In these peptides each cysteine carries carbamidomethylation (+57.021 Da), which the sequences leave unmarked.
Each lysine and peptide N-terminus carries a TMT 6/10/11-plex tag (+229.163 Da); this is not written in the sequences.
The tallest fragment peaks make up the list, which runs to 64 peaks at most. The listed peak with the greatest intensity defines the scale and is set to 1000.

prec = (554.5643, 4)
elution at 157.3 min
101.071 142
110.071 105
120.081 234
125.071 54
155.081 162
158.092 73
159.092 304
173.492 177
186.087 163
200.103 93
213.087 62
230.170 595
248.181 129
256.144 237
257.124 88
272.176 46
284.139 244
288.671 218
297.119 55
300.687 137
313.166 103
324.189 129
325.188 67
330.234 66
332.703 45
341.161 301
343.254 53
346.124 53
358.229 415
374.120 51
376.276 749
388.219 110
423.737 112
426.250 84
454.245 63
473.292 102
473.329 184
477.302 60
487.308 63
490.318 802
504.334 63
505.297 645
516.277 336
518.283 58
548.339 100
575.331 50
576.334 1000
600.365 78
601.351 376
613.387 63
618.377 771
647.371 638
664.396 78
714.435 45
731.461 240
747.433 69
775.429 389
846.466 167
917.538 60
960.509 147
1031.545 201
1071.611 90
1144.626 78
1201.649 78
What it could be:
#1 QFAAQANAIGPWIQNK [almost certain, 99%]
Modified residues: only the fixed ones; Molecular formula: C96[13C]8H161N25[15N]2O26; Calculated mass: 2214.2315 Da; Backbone bonds with an ion: 15 of 15; Source protein: Actinin alpha 2 (ACTN2, A0A8D1QD64); Location: 641-656; Protein's organism: Sus scrofa
Marked peaks:
101.071 142 imm. Q
110.071 105 ?
120.081 234 imm. F
125.071 54 ?
155.081 162 int GP
158.092 73 int AN-28
159.092 304 imm. W
173.492 177 ?
186.087 163 int AN
200.103 93 int AQ
213.087 62 ?
230.170 595 intact tag
248.181 129 ?
256.144 237 int PW-28
257.124 88 int ANA
272.176 46 ?
284.139 244 int PW
288.671 218 ?
297.119 55 ?
300.687 137 ?
313.166 103 ?
324.189 129 ?
325.188 67 ?
330.234 66 a1
332.703 45 ?
341.161 301 int GPW
343.254 53 ?
346.124 53 ?
358.229 415 b1
374.120 51 ?
376.276 749 y1
388.219 110 ?
423.737 112 ?
426.250 84 ?
454.245 63 int IGPW
473.292 102 y2-17
473.329 184 ?
477.302 60 a2
487.308 63 ?
490.318 802 y2
504.334 63 ?
505.297 645 b2
516.277 336 ?
518.283 58 ?
548.339 100 a3
575.331 50 ?
576.334 1000 b3
600.365 78 y3-18
601.351 376 y3-17
613.387 63 ?
618.377 771 y3
647.371 638 b4
664.396 78 ?
714.435 45 y4-17
731.461 240 y4
747.433 69 a5
775.429 389 b5
846.466 167 b6
917.538 60 y5
960.509 147 b7
1031.545 201 b8
1071.611 90 y7
1144.626 78 b9
1201.649 78 b10

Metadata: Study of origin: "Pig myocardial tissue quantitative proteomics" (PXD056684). Source organism: Sus scrofa domesticus. The study asks how low cumulative doses of doxorubicin affect the myocardium of pigs with pre-existing left ventricular pressure overload from aortic banding. Sixteen pigs were split into control, doxorubicin, banding and banding plus doxorubicin groups, and the heart tissue was analysed by TMT10plex quantitative proteomics, with groups mixed within each multiplex run. Conditions of this sample: strain: Large White; material: myocardial tissue. Digestion enzyme: trypsin. Spectra were acquired by HCD fragmentation; the instrument was Orbitrap Fusion.